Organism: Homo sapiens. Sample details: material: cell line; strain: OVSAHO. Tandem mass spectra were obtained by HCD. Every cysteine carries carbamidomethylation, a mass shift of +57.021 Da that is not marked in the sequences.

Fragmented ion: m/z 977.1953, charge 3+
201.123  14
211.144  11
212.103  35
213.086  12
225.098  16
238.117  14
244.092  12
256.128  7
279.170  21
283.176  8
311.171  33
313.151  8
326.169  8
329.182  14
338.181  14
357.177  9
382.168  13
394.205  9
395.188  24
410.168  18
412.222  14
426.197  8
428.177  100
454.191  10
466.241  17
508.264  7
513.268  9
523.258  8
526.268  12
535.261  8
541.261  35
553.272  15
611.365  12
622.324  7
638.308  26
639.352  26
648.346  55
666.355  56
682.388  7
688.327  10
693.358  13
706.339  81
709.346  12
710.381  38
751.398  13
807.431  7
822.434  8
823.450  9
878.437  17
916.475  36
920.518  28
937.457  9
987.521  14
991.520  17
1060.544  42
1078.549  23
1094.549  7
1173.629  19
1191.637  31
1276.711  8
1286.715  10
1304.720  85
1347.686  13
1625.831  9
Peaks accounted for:
- 201.123: internal SL
- 211.144: internal LP
- 212.103: internal PN
- 213.086: internal PD
- 225.098: b2
- 238.117: internal PSA-H2O
- 244.092: internal AGD
- 256.128: internal PSA
- 279.170: y2
- 311.171: internal PNV
- 313.151: internal PSAG
- 326.169: internal LPD
- 329.182: internal IQS
- 338.181: b3
- 357.177: internal AGDL
- 412.222: internal PNVT
- 428.177: internal PSAGD
- 466.241: b4
- 535.261: b5-H2O
- 541.261: internal PSAGDL
- 553.272: b5
- 648.346: b6-H2O
- 666.355: b6
- 688.327: y7-H2O
- 706.339: y7
- 878.437: b8
- 916.475: y9
- 987.521: y10
- 991.520: b9
- 1060.544: b10-H2O
- 1078.549: b10
- 1173.629: b11-H2O
- 1191.637: b11
- 1286.715: b12-H2O
- 1304.720: b12
Top hit: SHIQSLPDLSLLPNVTGGLAPLPSAGDLF [very strong, 99%]
Modifications: none
Monoisotopic mass: 2928.5597 Da
Mass error: +1.5 ppm
Cleavages seen: 14 of 28
Protein match: Regulation of nuclear pre-mRNA domain-containing protein 1B (RPRD1B, Q9NQG5)
Species: Homo sapiens